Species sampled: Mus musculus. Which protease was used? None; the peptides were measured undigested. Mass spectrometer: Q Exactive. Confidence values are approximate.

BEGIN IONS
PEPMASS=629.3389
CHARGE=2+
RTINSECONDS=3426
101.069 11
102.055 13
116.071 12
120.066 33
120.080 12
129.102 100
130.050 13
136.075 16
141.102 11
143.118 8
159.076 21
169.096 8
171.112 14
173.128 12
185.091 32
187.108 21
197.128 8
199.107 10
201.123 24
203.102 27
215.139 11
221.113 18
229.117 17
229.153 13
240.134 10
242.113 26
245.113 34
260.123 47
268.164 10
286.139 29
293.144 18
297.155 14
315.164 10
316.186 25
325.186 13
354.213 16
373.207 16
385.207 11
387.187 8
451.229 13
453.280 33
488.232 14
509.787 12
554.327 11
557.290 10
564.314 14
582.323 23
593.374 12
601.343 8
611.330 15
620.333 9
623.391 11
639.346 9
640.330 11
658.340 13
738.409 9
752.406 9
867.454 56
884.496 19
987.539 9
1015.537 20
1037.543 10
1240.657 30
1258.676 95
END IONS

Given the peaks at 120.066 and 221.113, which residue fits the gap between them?
The match is threonine (T): gap 101.047, residue mass 101.048.

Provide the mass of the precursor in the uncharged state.
Evaluating 2 × (m/z − 1.00728) gives 1256.663 Da.

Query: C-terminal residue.
Threonine, written T.

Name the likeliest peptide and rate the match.
[Acetyl]-SKGPAVGIDLGTT
Est. probability: 0.99

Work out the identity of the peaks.
b(9)+ 867.454; y(3)-H2O+ 260.123; y(1)+ 120.066; internal-GID 286.139; y(2)-H2O+ 203.102; b(6)+ 582.323; y(2)+ 221.113; y(4)-H2O+ 373.207; internal-KGPA 354.213; b(6)-H2O+ 564.314; y(5)-H2O+ 488.232; b(3)-H2O+ 297.155; y(7)-H2O+ 658.340; internal-GPAV 325.186; a(1)+ 102.055; b(1)+ 130.050; internal-VGID 385.207; a(6)+ 554.327; internal-PAV 268.164; b(2)-H2O+ 240.134; b(3)+ 315.164; b(7)+ 639.346; p-H2O++ 620.333; internal-DLGT 387.187